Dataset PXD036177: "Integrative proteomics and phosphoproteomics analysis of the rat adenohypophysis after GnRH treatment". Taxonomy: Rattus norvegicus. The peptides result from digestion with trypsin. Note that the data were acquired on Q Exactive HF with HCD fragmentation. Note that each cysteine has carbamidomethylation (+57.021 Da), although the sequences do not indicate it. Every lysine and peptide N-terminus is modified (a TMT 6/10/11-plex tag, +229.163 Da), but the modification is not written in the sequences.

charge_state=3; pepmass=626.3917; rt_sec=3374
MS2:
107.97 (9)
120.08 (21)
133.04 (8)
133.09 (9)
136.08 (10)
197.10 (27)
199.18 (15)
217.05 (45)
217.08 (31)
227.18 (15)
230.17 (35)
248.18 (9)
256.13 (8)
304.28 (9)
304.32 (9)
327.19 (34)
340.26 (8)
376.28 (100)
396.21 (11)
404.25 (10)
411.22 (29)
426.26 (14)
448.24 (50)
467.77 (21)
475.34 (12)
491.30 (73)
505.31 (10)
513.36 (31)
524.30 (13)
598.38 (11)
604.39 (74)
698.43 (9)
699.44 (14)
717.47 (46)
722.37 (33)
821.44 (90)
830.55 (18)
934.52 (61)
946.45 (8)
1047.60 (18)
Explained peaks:
376.28 y_1
821.44 b_6
604.39 y_3
491.30 y_2
934.52 b_7
717.47 y_4
230.17 whole tag
722.37 b_5
1047.60 b_8
830.55 y_5
199.18 internal IL-CO
227.18 internal IL
136.08 imm. Y
340.26 internal ILL
Candidate peptides: {"GYNTGVILLLLDK": "almost certain, 99%"}
Mods: only the fixed ones
Formula: C82[13C]8H151N17[15N]2O23
Bond coverage: 8 of 12
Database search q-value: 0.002
From protein: LARGE xylosyl- and glucuronyltransferase 1 (Large1, A0A0G2K618)
Residues: 294-306
Neutral mass: 1876.153 Da
Stretches of unproven order: G1-G5